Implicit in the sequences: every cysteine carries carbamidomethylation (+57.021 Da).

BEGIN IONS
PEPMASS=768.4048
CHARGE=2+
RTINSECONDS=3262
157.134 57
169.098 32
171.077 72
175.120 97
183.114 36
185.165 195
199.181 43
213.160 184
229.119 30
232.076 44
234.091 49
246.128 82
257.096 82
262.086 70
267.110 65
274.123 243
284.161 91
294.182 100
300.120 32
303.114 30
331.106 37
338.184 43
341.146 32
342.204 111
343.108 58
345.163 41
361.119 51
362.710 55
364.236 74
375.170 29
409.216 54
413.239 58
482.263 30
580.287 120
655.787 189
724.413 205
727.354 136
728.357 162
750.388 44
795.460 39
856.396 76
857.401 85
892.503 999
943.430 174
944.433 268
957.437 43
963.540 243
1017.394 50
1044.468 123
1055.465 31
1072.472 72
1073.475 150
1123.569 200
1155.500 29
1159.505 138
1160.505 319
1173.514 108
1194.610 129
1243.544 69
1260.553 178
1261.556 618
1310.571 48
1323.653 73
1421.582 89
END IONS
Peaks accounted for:
- 175.12: y1
- 724.41: y8
- 362.71: y8^2+
- 892.50: y10
- 963.54: y11
- 1123.57: y12
- 1194.61: y13
- 1323.65: y14
- 213.16: b2
- 342.20: b3
- 413.24: b4
- 185.17: a2
- 303.11: ACA internal
- 343.11: EAC-18 internal
- 361.12: EAC internal
Ranked matches:
#1 LVEACAPAPAAAAPAR [almost certain, 99%]
Formula: C66H110N20O20S
Mass error: +1.6 ppm
Cleavages seen: 7 of 15
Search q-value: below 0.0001
Residues the ladder does not order: L1-V2, P7-A8, P9-A15
Looks chimeric with: ICTSESEFGNAYR/2 at m/z 767.34, with b2 274.12, y2 338.18, b3 375.17, y5 580.29, y6 727.35, y7 856.40, y8 943.43, y9 1072.47, y10 1159.51, y11 1260.55

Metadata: The sample was obtained from Bombyx mori. The proteins were cleaved with trypsin. The mass spectrometer used was Orbitrap Exploris 480, with HCD as the fragmentation method.